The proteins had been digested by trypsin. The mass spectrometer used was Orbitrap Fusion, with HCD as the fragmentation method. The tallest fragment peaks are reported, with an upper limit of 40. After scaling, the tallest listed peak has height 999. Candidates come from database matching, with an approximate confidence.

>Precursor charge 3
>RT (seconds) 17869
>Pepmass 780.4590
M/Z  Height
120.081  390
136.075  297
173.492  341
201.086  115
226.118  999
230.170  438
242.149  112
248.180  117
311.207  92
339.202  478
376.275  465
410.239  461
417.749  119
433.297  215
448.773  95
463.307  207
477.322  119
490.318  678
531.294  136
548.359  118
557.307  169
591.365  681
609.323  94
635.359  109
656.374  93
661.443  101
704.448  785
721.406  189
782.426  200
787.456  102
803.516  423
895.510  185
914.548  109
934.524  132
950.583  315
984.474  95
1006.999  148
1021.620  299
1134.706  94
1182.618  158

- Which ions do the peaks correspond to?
  376.275: y1, 463.307: y2, 591.365: y3, 704.448: y4, 803.516: y5, 635.359: b3, 782.426: b4, 895.510: b5, 1182.618: b8, 914.548: y6-17, 120.081: imm F, 136.075: imm Y, 230.170: intact tag

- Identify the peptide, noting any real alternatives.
  (+229.16)-YLEFISEAIIQVLQSK(+229.16) - near certain

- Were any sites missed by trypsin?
  No.

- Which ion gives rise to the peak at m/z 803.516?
  The annotation at m/z 803.516 is y5, which stands for the last 5 residues (VLQSK), charge 1+.

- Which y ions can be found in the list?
  y1, y2, y3, y4 and y5.